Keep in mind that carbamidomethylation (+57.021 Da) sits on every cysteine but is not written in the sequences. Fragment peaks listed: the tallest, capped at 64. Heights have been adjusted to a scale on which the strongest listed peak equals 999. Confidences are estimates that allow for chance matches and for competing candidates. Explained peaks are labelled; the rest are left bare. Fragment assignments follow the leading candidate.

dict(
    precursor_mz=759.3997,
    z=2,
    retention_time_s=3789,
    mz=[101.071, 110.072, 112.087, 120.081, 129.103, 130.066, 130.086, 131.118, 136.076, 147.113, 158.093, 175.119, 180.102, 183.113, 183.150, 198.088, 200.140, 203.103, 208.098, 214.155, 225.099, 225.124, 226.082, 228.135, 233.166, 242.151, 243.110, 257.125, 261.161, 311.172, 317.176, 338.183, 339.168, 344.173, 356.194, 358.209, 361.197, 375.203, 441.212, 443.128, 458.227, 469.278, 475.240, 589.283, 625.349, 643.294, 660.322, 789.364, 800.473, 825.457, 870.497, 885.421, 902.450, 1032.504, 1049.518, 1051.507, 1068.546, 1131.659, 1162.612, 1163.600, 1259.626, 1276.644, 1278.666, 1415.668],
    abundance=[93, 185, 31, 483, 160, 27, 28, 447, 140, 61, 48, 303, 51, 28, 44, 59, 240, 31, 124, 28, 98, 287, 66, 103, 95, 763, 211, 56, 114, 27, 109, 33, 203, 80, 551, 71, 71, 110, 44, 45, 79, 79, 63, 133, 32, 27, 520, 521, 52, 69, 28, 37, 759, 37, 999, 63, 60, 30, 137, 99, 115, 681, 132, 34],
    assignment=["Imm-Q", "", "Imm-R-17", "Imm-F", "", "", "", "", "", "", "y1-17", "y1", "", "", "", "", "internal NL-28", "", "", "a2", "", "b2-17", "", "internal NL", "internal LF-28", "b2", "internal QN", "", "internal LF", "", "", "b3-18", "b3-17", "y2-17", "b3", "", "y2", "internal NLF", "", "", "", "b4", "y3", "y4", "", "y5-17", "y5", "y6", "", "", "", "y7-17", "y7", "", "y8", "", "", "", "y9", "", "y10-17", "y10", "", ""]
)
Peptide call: LQNLFLEANNWR
Conf.: 99%
Lower-ranked matches: none
Calculated mass: 1516.7787 Da | Mass error: +4.1 ppm | Explained intensity: 75% | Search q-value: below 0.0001 | Observed mass: 1516.785 Da

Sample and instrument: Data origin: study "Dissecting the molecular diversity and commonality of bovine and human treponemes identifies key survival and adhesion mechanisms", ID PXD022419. Experimental condition: material: cell pellet. Digested with trypsin. Instrument = Q Exactive.